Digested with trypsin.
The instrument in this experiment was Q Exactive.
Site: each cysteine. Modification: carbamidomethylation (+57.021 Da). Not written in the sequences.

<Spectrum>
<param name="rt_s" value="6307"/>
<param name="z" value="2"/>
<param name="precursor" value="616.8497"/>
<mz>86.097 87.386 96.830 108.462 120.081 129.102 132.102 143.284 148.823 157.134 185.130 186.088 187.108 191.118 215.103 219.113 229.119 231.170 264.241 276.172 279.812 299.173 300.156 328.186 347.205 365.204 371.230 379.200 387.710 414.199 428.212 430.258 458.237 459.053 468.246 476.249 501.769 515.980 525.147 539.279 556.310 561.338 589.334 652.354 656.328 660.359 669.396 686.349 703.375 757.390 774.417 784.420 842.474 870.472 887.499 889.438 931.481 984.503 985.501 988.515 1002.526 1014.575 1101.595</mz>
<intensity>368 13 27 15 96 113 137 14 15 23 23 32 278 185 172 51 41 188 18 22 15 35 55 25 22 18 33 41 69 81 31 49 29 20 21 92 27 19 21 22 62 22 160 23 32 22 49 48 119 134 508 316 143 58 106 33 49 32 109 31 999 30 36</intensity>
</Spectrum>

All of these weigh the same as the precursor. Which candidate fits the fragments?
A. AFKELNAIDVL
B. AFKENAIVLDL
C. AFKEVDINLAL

Choose A, AFKELNAIDVL. For the b and y ions, the match counts are 14 for A, 8 for B and 7 for C.

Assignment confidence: firm
Peak annotations: 1002.53 [b_9]; 774.42 [b_7]; 86.10 [Imm-L/I]; 187.11 [internal DV-CO]; 231.17 [y_2]; 191.12 [a_2]; 215.10 [internal DV]; 589.33 [b_5]; 132.10 [y_1]; 757.39 [b_7-NH3]; 703.38 [b_6]; 985.50 [b_9-NH3]; 887.50 [b_8]; 120.08 [Imm-F]; 476.25 [b_4]; 414.20 [internal NAID]; 387.71 [b_7 2+]; 870.47 [b_8-NH3]; 300.16 [internal AID]; 219.11 [b_2]; 686.35 [b_6-NH3]; 379.20 [b_7-NH3 2+]; 229.12 [internal ID]; 1101.60 [b_10]; 299.17 [internal LNA]; 371.23 [internal KEL]; 186.09 [internal NA]; 984.50 [b_9-H2O]; 428.21 [internal ELNA]; 1014.58 [y_9]; 458.24 [b_4-H2O]; 501.77 [b_9 2+]; 328.19 [y_3-H2O]; 185.13 [internal AI]; 157.13 [internal AI-CO]; 561.34 [a_5]; 347.21 [b_3]; 276.17 [internal FK]